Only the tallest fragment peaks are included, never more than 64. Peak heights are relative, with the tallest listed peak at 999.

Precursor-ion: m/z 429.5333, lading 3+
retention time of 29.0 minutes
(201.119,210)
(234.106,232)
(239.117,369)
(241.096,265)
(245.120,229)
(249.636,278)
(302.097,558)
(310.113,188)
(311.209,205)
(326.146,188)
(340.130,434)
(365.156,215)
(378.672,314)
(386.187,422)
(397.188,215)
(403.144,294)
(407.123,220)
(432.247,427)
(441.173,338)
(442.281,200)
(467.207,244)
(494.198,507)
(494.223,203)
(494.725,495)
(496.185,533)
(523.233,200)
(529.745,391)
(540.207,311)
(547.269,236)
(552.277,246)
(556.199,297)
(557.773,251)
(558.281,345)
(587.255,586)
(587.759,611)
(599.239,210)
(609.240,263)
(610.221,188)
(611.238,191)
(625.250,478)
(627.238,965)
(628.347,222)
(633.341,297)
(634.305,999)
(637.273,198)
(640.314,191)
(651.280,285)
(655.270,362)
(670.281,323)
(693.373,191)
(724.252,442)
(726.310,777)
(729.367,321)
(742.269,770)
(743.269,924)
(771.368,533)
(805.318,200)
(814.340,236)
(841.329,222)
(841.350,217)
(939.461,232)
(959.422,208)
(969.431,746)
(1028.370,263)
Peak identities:
* 432.247 = y4
* 547.269 = y5
* 634.305 = y6
* 771.368 = y7
* 386.187 = y7^2
* 494.223 = y9^2
* 529.745 = y10^2
* 587.255 = y11^2
* 969.431 = y9-H2O
* 302.097 = internal DAD
* 326.146 = internal THS
* 403.144 = internal DADT
* 441.173 = internal DTHS
* 587.759 = y11^2 isotope
Top hit: IDADTHSDVADK
How sure: 0.99
Modifications: none | Mass error: -0.4 ppm | Explained intensity: 29% | Bond coverage: 7 of 11 | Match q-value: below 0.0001 | Measured neutral mass: 1285.578 Da

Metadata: organism=Schizosaccharomyces pombe 927. Sample details: material: mitochondria; extract: anti-cMyc immunoprecipitate. The protease used was trypsin. The mass spectrometer used for acquisition was timsTOF Pro.